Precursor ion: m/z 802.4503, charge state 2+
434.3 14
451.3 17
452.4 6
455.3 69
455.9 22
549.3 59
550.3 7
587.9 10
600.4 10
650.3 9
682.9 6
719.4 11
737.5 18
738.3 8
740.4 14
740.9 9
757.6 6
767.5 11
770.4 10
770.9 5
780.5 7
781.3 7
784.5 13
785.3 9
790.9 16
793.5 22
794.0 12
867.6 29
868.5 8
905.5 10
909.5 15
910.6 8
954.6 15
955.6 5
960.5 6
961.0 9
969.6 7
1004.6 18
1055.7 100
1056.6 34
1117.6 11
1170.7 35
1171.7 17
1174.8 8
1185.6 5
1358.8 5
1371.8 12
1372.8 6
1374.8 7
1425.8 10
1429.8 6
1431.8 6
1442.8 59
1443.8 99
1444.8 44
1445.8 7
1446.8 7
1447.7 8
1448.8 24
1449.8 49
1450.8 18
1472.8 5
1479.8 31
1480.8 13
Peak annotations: 434.3: b1, 549.3: b2, 550.3: b2 isotope, 600.4: y6, 650.3: b3, 719.4: b4-H2O, 737.5: b4, 738.3: b4 isotope, 770.4: y8, 793.5: precursor-H2O++, 867.6: y9, 868.5: y9 isotope, 905.5: b6, 954.6: y10, 955.6: y10 isotope, 1004.6: b7, 1055.7: y11, 1056.6: y11 isotope, 1117.6: b8, 1170.7: y12, 1171.7: y12 isotope, 1174.8: b9, 1358.8: b11, 1429.8: b12
First choice: [TMTpro]-EDTSPAVLGLAAR
Confidence: 0.99
Other contenders: nothing close
Modified residues: a TMTpro tag on the N-terminus
Explained intensity: 40%
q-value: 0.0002
Precursor neutral mass: 1602.886 Da
Stretches of unproven order: L10-A11

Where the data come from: The sample material stems from Homo sapiens. Conditions of this sample: material: cultured cells; extract: OOPS interface (RNA-bound proteins); mixed conditions: mesothelioma patient-derived cell lines 7T, 8T, 13T and healthy primary control cells. Peptides were produced with trypsin as the protease. Measured on Orbitrap Fusion Lumos (CID). Low-resolution MS/MS; allow 0.5 m/z on fragment masses.